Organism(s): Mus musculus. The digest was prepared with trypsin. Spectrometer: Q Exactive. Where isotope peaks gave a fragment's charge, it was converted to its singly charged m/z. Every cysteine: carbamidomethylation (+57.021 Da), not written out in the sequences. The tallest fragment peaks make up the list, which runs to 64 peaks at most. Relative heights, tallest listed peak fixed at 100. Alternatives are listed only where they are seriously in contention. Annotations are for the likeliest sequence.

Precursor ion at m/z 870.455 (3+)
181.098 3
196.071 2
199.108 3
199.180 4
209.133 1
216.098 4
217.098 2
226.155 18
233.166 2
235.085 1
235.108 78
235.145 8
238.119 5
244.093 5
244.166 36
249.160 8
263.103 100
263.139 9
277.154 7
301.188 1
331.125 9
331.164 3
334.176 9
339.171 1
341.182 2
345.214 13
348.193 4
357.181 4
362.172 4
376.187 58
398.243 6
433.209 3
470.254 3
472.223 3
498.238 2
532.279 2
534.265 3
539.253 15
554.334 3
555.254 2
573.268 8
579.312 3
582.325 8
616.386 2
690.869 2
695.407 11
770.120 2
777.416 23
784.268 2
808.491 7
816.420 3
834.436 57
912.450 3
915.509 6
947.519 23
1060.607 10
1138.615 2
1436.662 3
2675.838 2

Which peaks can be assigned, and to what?
y2 +PK 244.17 | y3 +T 345.21 | y5 +YA 579.31 | y7 +PT 777.42 | y8 +G 834.44 | y9 +L 947.52 | y10 +L 1060.61 | b2 +DF 263.10 | b3 +I 376.19 | b4 +Y 539.25 | b12 1436.66 | y2-H2O 226.16 | y4-H2O 398.24 | y8-H2O 816.42 | a2 235.11 | a3 348.19 | internal PT-H2O 181.10 | internal PT 199.11 | internal SQ 216.10 | internal YV-CO 235.15 | internal QD 244.09 | internal IY-CO 249.16 | internal YV 263.14 | internal IY 277.15 | internal SQD 331.13 | internal DPK 341.18 | internal PTY 362.17 | internal PTYA 433.21 | internal PKDQL 582.33 | internal PKDQLL 695.41

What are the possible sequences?
DFIYVSQDPKDQLLLGPTYATPK - secure